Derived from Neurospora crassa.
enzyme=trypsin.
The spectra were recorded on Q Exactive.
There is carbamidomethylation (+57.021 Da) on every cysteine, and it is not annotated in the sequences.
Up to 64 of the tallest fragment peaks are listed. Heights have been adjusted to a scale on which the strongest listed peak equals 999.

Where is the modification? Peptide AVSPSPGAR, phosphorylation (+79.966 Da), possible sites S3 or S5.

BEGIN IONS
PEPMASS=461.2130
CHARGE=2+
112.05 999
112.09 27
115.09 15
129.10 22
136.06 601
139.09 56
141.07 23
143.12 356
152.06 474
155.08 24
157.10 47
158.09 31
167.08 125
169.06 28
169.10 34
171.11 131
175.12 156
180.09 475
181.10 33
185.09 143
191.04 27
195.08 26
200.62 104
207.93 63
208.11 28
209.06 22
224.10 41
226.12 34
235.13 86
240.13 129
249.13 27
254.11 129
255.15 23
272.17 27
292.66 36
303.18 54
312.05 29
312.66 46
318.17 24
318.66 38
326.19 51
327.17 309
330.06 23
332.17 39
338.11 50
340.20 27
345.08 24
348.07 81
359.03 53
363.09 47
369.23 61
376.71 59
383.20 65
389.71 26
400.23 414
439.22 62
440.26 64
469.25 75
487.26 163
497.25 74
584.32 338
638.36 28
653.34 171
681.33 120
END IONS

The modification sits at S3, so the peptide is AVS[Phospho]PSPGAR. A modification at S3 accounts for b3 at 338.11, y5 at 487.26 and y6 at 584.32, whereas one at S5 does not.

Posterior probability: 99%
Peak labels:
  112.09 R-NH3 immonium
  143.12 a2
  158.09 y1-NH3
  171.11 b2
  175.12 y1
  200.62 y4 2+
  226.12 PGA internal
  235.13 y5-H2O 2+
  240.13 b3-H3PO4
  292.66 y6 2+
  303.18 y3
  327.17 y7-H3PO4 2+
  338.11 b3
  376.71 y8-H3PO4 2+
  383.20 y4-NH3
  400.23 y4
  469.25 y5-H2O
  487.26 y5
  584.32 y6
  653.34 y7-H3PO4